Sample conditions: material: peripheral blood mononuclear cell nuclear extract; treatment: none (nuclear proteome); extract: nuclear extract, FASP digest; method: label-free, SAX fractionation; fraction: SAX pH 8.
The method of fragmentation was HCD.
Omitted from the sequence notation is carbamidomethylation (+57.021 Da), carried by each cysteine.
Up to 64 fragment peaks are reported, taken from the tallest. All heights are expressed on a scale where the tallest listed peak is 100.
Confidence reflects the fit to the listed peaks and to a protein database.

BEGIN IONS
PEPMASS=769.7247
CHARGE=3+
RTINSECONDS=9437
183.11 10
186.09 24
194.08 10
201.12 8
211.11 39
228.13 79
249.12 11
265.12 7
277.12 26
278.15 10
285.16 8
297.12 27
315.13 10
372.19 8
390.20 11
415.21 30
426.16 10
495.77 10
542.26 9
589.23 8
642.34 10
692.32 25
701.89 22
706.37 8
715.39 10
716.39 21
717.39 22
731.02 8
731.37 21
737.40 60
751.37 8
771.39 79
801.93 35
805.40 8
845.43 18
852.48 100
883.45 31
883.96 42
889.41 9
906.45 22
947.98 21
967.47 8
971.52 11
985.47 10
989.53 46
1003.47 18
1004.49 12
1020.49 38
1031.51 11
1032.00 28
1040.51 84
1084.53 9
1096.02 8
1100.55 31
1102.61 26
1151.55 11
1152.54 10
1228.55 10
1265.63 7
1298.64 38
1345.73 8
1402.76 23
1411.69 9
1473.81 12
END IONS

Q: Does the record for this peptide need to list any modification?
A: No modifications to list.

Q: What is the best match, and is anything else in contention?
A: VQGQEYEAGGSVIHPLNLHMK (confidence 99%)

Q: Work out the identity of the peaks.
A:
  186.09 int. QG
  211.11 b2-NH3
  228.13 b2
  278.15 y2
  285.16 b3
  297.12 int. GQE-H2O
  315.13 int. GQE
  415.21 y3
  542.26 b5
  642.34 y5
  701.89 y13 2+
  706.37 int. PLNLHM
  737.40 y14 2+
  801.93 y15 2+
  852.48 y7
  883.45 y16 2+
  883.96 y16 2+ iso1
  947.98 y17 2+
  989.53 y8
  1031.51 y19-H2O 2+
  1032.00 y19-NH3 2+
  1040.51 y19 2+
  1096.02 y20-NH3 2+
  1102.61 y9
  1345.73 y12
  1402.76 y13
  1473.81 y14